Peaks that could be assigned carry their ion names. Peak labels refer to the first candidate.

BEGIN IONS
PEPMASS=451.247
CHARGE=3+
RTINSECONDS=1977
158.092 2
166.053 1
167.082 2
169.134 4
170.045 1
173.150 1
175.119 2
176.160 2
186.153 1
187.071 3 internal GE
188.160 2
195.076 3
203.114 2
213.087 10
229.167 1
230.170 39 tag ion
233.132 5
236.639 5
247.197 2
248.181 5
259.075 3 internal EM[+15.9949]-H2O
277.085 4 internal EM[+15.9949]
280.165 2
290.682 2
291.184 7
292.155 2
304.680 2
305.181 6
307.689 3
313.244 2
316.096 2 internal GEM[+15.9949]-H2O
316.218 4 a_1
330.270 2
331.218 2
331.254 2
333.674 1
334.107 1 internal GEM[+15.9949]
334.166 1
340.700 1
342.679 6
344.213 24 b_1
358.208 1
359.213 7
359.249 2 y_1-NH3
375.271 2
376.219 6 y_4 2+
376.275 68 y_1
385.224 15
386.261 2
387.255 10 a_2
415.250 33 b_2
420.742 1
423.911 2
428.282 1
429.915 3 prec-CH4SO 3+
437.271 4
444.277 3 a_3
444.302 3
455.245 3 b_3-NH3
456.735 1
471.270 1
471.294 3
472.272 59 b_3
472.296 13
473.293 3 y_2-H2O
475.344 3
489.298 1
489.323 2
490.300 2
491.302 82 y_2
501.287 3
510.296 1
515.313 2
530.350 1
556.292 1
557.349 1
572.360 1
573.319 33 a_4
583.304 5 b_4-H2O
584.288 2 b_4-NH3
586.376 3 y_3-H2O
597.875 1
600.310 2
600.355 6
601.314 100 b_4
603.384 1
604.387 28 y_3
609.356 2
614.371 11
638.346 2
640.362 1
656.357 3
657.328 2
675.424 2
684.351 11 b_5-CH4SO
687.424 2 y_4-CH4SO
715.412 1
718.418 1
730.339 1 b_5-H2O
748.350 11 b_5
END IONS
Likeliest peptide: [+229.1629]-NAGEM[+15.9949]IDK[+229.1629] - 0.99
Calculated mass: 1350.7219 Da; Matched intensity: 73%; Cleavages seen: 7 of 7; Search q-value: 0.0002; Protein match: ATP synthase subunit gamma, mitochondrial (ATPsyngamma, O01666); Location: 262-269; Taxon: Drosophila melanogaster

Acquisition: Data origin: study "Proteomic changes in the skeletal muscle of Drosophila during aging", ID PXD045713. Sample source (organism): Drosophila melanogaster. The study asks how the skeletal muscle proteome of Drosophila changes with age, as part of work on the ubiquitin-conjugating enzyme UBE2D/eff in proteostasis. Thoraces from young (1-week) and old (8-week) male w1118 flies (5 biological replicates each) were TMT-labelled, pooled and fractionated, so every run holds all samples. Proteolysis was carried out with trypsin. Spectra from Orbitrap Fusion, fragmentation method HCD.